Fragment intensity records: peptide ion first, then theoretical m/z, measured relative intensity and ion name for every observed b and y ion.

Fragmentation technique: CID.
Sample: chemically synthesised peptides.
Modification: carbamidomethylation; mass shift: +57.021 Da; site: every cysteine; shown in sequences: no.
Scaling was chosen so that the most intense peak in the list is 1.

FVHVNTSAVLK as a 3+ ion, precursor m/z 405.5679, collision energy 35
147.113 <0.052> y1
180.136 <0.022> y3^2
215.655 <0.051> y4^2
242.139 <0.048> b4^2
247.144 <0.089> b2
259.171 <0.076> y5^2
260.197 <0.128> y2
299.161 <0.167> b5^2
309.695 <0.146> y6^2
349.685 <0.201> b6^2
359.265 <0.349> y3
366.716 <0.068> y7^2
384.203 <0.806> b3
416.250 <0.015> y8^2
428.719 <0.050> b8^2
430.302 <1.000> y4
478.253 <0.037> b9^2
483.271 <0.058> b4
484.780 <0.335> y9^2
517.334 <0.403> y5
534.314 <0.231> y10^2
534.795 <0.206> b10^2
597.314 <0.122> b5
618.382 <0.131> y6
698.362 <0.108> b6
732.425 <0.023> y7
785.394 <0.021> b7
831.493 <0.007> y8
856.431 <0.037> b8
955.500 <0.021> b9

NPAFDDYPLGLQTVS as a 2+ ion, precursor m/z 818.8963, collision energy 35
283.140 <0.025> b3
306.166 <0.067> y3
430.208 <0.059> b4
434.225 <0.252> y4
545.235 <0.095> b5
547.309 <0.058> y5
604.330 <0.144> y6
660.262 <0.192> b6
717.414 <1.000> y7
823.326 <0.196> b7
920.378 <0.014> b8
977.530 <0.149> y9
1033.463 <0.542> b9
1090.484 <0.097> b10
1092.557 <0.048> y10
1203.568 <0.827> b11
1207.584 <0.120> y11
1331.627 <0.409> b12
1354.652 <0.042> y12
1425.690 <0.005> y13
1432.674 <0.154> b13
1531.743 <0.005> b14

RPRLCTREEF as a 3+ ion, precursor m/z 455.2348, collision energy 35
127.584 <0.001> b2^2
166.086 <0.261> y1
205.635 <0.055> b3^2
254.161 <0.095> b2
262.177 <0.025> b4^2
295.129 <0.023> y2
341.164 <0.193> y5^2
342.192 <0.136> b5^2
410.262 <0.061> b3
421.179 <0.052> y6^2
424.171 <0.863> y3
470.767 <0.057> b7^2
523.346 <0.054> b4
535.288 <0.057> b8^2
555.772 <0.091> y8^2
580.273 <0.086> y4
604.298 <1.000> y9^2
681.320 <0.109> y5
683.377 <0.150> b5
784.425 <0.025> b6
841.351 <0.044> y6
940.526 <0.001> b7
954.435 <0.039> y7
1110.536 <0.001> y8

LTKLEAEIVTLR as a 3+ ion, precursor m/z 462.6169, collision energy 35
175.119 <0.024> y1
195.129 <0.006> y3^2
215.139 <0.048> b2
228.663 <0.002> b4^2
244.663 <0.156> y4^2
288.203 <0.134> y2
293.184 <0.007> b5^2
301.205 <0.234> y5^2
328.703 <0.032> b6^2
343.234 <0.048> b3
365.727 <0.009> y6^2
389.251 <0.836> y3
393.224 <0.183> b7^2
401.245 <0.024> y7^2
449.766 <0.376> b8^2
456.318 <0.017> b4
488.319 <1.000> y4
499.300 <0.281> b9^2
522.308 <0.009> y9^2
549.824 <0.056> b10^2
585.361 <0.062> b5
586.356 <0.180> y10^2
601.403 <0.257> y5
636.880 <0.169> y11^2
656.398 <0.079> b6
730.446 <0.016> y6
785.440 <0.448> b7
801.483 <0.004> y7
898.524 <0.203> b8
930.525 <0.001> y8
997.593 <0.004> b9
1043.609 <0.002> y9
1098.641 <0.001> b10